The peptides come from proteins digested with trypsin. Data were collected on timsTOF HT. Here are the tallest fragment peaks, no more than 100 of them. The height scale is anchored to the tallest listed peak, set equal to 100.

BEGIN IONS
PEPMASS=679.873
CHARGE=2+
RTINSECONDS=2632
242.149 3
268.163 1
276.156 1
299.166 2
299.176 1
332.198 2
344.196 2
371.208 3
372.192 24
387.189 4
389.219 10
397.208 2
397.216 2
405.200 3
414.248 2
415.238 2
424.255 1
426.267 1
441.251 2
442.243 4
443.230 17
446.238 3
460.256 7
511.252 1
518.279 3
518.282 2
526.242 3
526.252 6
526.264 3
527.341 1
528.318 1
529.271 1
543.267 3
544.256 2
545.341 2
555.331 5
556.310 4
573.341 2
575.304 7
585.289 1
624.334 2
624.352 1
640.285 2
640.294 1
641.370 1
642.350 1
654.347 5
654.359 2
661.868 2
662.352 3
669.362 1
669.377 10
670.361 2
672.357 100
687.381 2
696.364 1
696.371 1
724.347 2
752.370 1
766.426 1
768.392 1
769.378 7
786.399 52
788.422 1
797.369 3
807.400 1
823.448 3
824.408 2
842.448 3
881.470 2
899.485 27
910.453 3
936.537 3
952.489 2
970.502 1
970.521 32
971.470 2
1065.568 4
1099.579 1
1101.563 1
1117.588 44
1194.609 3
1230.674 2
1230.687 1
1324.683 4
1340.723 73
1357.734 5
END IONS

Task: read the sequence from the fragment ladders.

The uncharged mass of the precursor at m/z 679.873 (2+) is 1357.731 Da.

y ladder from the C-terminus, baseline water + proton = 19.018:
y2 276.156: +257.138 = a mass that would fit E + K, or R + T
y3 405.200: +129.044 = E
y4 518.282: +113.082 = L/I
y5 575.304: +57.022 = G
y6 672.357: +97.053 = P
y7 786.399: +114.042 = N
y8 899.485: +113.086 = L/I
y9 970.521: +71.036 = A
y10 1117.588: +147.067 = F
y11 1230.674: +113.086 = L/I
Between the last y ion and the whole peptide (MH+): 128.06 = Q

For the b series, read from the N-terminus and start from a proton (1.007):
b2 242.149: +241.142 = a mass that would fit L/I + Q
b3 389.219: +147.070 = F
b4 460.256: +71.037 = A
b5 573.341: +113.085 = L/I
b6 687.381: +114.040 = N

The steps fix QLFALNPGLE[257.138], where a mass stands for residues that they leave open. Any L could be I.

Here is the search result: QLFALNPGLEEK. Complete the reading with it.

EK weighs 257.138, for the gap of 257.138.
Whole peptide: calculated 1357.724 Da, measured 1357.731.

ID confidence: very strong, 99%
Fragment assignments: 242.149 is b(2); 268.163 is internal PGL; 276.156 is y(2); 332.198 is internal LFA; 371.208 is b(3)-H2O; 372.192 is b(3)-NH3; 387.189 is y(3)-H2O; 389.219 is b(3); 397.208 is internal PGLE; 405.200 is y(3); 442.243 is b(4)-H2O; 443.230 is b(4)-NH3; 446.238 is internal FALN; 460.256 is b(4); 518.282 is y(4); 526.252 is internal PGLEE; 545.341 is a(5); 555.331 is b(5)-H2O; 556.310 is b(5)-NH3; 573.341 is b(5); 575.304 is y(5); 654.347 is y(6)-H2O; 669.377 is b(6)-H2O; 670.361 is b(6)-NH3; 672.357 is y(6); 687.381 is b(6); 766.426 is b(7)-H2O; 768.392 is y(7)-H2O; 769.378 is y(7)-NH3; 786.399 is y(7); 823.448 is b(8)-H2O; 881.470 is y(8)-H2O; 899.485 is y(8); 936.537 is b(9)-H2O; 970.521 is y(9); 1065.568 is b(10)-H2O; 1099.579 is y(10)-H2O; 1117.588 is y(10); 1194.609 is b(11)-H2O; 1230.674 is y(11)